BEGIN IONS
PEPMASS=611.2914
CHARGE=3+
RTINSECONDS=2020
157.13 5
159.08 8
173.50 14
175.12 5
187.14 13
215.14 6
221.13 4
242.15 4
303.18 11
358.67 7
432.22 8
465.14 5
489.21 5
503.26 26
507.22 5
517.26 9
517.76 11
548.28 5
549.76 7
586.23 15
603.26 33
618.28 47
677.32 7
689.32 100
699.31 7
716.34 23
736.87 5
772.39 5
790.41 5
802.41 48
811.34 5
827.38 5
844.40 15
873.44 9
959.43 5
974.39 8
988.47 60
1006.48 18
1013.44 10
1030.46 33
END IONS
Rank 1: KQC[Carboxymethyl]ANLQN[Deamidated]AIADAEQR - secure, 99%
Modified residues: carboxymethylation on C3 and deamidation on N8
Calculated monoisotopic mass: 1830.8530 Da
Error: -0.4 ppm
Share of listed intensity explained: 78%
Cleavages seen: 12 of 15
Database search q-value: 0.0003
Observed mass: 1830.852 Da
Order not shown by the fragments: K1-A4
Fragment assignments:
mz,ion
175.12,y1
242.15,LQ internal
303.18,y2
358.67,b6(2+)
432.22,y3
489.21,b4
503.26,y4
507.22,b9-NH3(2+)
549.76,y10-H2O(2+)
586.23,b5-NH3
603.26,b5
618.28,y5
689.32,y6
699.31,b6-NH3
716.34,b6
802.41,y7
844.40,b7
873.44,y8
959.43,b8
988.47,y9
1013.44,b9-NH3
1030.46,b9

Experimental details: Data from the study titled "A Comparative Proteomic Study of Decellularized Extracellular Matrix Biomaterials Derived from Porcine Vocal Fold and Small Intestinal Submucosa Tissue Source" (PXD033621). Source species: Sus scrofa. Sample conditions: material: vocal fold; treatment: decellularized. Proteins were cut into peptides with trypsin. Data acquired on Orbitrap Fusion.